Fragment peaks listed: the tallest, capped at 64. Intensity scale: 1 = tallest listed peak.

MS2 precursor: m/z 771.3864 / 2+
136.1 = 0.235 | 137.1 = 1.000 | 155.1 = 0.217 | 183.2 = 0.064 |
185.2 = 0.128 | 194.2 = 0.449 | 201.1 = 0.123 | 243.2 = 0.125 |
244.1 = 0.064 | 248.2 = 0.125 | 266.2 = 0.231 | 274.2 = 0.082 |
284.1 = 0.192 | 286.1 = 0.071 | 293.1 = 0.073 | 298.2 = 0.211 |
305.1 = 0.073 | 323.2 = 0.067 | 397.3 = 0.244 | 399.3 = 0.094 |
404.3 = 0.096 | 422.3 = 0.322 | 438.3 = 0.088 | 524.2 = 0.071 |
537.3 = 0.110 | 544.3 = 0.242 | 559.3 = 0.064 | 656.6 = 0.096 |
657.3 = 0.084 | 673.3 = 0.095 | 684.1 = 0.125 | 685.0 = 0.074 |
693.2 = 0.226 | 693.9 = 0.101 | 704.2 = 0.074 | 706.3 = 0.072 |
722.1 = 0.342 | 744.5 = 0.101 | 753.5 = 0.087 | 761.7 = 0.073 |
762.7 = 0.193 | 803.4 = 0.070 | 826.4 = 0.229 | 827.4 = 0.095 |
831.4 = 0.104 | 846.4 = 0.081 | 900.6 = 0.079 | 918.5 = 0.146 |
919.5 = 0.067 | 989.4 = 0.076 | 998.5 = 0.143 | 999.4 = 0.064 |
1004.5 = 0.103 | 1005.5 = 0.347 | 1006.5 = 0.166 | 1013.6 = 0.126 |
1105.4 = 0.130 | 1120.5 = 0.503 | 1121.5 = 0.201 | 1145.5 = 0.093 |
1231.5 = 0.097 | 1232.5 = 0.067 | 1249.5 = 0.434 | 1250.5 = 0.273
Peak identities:
| m/z | ion |
|---|---|
| 155.1 | y1 |
| 284.1 | y2 |
| 397.3 | y3 |
| 544.3 | y4 |
| 673.3 | y5 |
| 744.5 | y6 |
| 831.4 | y7 |
| 918.5 | y8 |
| 1005.5 | y9 |
| 1120.5 | y10 |
| 1249.5 | y11 |
| 722.1 | y13++ |
| 293.1 | b3 |
| 422.3 | b4 |
| 537.3 | b5 |
| 998.5 | b10 |
| 1145.5 | b11 |
| 137.1 | y1-H2O |
| 266.2 | y2-H2O |
| 900.6 | y8-H2O |
| 404.3 | b4-H2O |
| 762.7 | precursor-H2O++ |
| 919.5 | y8 iso1 |
| 999.4 | b10 iso1 |
| 1006.5 | y9 iso1 |
| 1121.5 | y10 iso1 |
| 1250.5 | y11 iso1 |
Top candidate: VGK(+8.01)EDSSSAEFLEK(+8.01), very strong
Calculated monoisotopic mass: 1540.7592 Da; Error: -0.6 ppm; Explained intensity: 59%; Cleavages seen: 12 of 13; Source protein: Sorting nexin-1 (SNX1, Q13596); Taxon: Homo sapiens

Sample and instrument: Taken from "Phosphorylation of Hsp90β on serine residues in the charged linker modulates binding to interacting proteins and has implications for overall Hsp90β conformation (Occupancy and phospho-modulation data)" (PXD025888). Species sampled: Homo sapiens. Instrument for these spectra: Orbitrap Fusion. Fragment masses are of low resolution, good to about 0.5 m/z.